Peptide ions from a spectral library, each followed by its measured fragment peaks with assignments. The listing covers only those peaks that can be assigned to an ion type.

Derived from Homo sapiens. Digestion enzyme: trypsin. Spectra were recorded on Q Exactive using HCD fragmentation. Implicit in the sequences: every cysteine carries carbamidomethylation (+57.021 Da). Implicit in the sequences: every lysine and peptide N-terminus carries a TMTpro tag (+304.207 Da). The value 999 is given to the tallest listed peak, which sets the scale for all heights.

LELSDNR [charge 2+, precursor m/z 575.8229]
102.055	48	E immonium
112.087	86	R-NH3 immonium
158.092	87	y_1-NH3
175.119	307	y_1
272.135	238	y_2-NH3
289.162	999	y_2
305.214	96	whole tag
390.303	52	a_1
418.299	120	b_1
491.220	29	y_4
547.341	176	b_2
604.306	137	y_5
660.424	78	b_3
733.347	48	y_6
862.484	86	b_5
Confidence: 90%

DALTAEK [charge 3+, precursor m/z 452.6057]
102.055	115	E immonium
145.097	174	TA-CO internal
155.081	39	TA-H2O internal
173.092	153	TA internal
201.087	40	AE internal
226.164	37	y_1 2+
281.680	50	y_2-H2O 2+
305.214	131	whole tag
420.241	664	b_1
463.284	162	a_2
491.278	999	b_2
562.352	85	y_2-H2O
576.368	132	a_3
580.362	257	y_2
604.362	353	b_3
651.399	115	y_3
677.418	15	a_4
687.400	226	b_4-H2O
705.410	70	b_4
748.449	28	a_5
752.447	25	y_4
776.448	12	b_5
Confidence: 98%

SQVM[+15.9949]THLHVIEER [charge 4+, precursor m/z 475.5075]
101.071	105	Q immonium
102.055	75	E immonium
110.072	999	H immonium
112.087	40	R-NH3 immonium
158.092	80	y_1-NH3
175.119	351	y_1
209.140	92	HV-CO internal
211.119	46	TH-CO internal
221.103	46	TH-H2O internal
223.155	183	HL-CO internal
237.134	59	HV internal
239.114	159	TH internal
251.150	173	HL internal
287.135	68	y_2-NH3
304.161	378	y_2
305.214	193	whole tag
334.187	37	THL-H2O internal
350.220	76	LHV internal
352.198	45	THL internal
364.251	77	a_1
391.712	67	y_6 2+
392.246	408	b_1
415.194	43	y_3-H2O
433.204	217	y_3
492.310	86	a_2
502.295	75	b_2-H2O
502.761	37	b_6 2+
516.783	75	y_8 2+
520.305	447	b_2
546.288	339	y_4
602.346	43	b_3-NH3
619.373	85	b_3
645.357	303	y_5
782.415	494	y_6
895.501	235	y_7
1032.551	45	y_8
Confidence: 99%

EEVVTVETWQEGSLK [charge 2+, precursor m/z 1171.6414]
159.092	97	W immonium
201.123	45	VT internal
305.215	248	whole tag
330.166	41	TVE internal
406.263	123	a_1
434.258	563	b_1
451.320	817	y_1
535.306	179	a_2
563.300	999	b_2
564.404	268	y_2
634.373	262	a_3
651.437	203	y_3
662.368	993	b_3
690.449	36	y_4-H2O
708.458	504	y_4
733.439	100	a_4
761.437	815	b_4
819.489	71	y_5-H2O
837.501	307	y_5
844.475	319	b_5-H2O
862.484	537	b_5
933.557	49	a_6
943.543	291	b_6-H2O
947.548	42	y_6-H2O
948.542	100	y_6-NH3
961.553	228	b_6
965.559	215	y_6
1090.597	365	b_7
1151.637	151	y_7
1173.633	161	b_8-H2O
1191.642	190	b_8
1252.685	149	y_8
1349.726	51	a_9
1359.709	60	b_9-H2O
1363.714	35	y_9-H2O
1377.722	40	b_9
1381.732	150	y_9
1480.805	62	y_10
1505.774	43	b_10
1581.846	89	y_11
1634.817	59	b_11
1680.902	57	y_12
Confidence: 99%